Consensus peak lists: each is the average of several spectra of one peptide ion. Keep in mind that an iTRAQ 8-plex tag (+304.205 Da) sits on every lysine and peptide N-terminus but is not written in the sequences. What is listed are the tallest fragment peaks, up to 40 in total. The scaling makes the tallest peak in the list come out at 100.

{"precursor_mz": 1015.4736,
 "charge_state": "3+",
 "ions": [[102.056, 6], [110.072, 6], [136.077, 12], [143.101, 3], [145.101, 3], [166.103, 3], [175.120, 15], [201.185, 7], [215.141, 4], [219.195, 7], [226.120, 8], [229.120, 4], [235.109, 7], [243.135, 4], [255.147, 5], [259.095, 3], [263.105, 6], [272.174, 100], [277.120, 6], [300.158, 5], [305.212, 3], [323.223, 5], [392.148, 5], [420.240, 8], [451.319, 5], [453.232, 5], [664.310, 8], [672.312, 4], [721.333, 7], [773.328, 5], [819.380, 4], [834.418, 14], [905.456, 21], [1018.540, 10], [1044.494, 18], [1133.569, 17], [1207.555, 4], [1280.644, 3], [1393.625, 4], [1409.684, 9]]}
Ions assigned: 175.12 -> y1 | 272.17 -> y2 | 672.31 -> y6 | 819.38 -> y7 | 1044.49 -> y9 | 1207.56 -> y10 | 1393.63 -> y12 | 420.24 -> b1 | 664.31 -> b3 | 721.33 -> b4 | 834.42 -> b5 | 905.46 -> b6 | 1018.54 -> b7 | 1133.57 -> b8 | 1280.64 -> b9 | 1409.68 -> b10 | 255.15 -> y2-NH3 | 215.14 -> internal EI-CO | 226.12 -> internal PQ | 229.12 -> internal ID | 235.11 -> internal DF-CO | 243.14 -> internal EI | 263.11 -> internal DF | 277.12 -> internal FE | 300.16 -> internal AID | 392.15 -> internal DFE | 102.06 -> imm E | 136.08 -> imm Y | 305.21 -> tag ion
Shortlist:
#1 DEDGLAIDFEIEGEYPQFGNNDPR	0.99
Calculated mass: 3043.3990 Da | Intensity explained: 86% | Backbone bonds with an ion: 16 of 23 | Protein: Formate acetyltransferase 1 (pflB, P09373) | Protein positions: 550-573 | Taxon: Escherichia coli

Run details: Derived from Escherichia coli. Tandem mass spectra were obtained by HCD.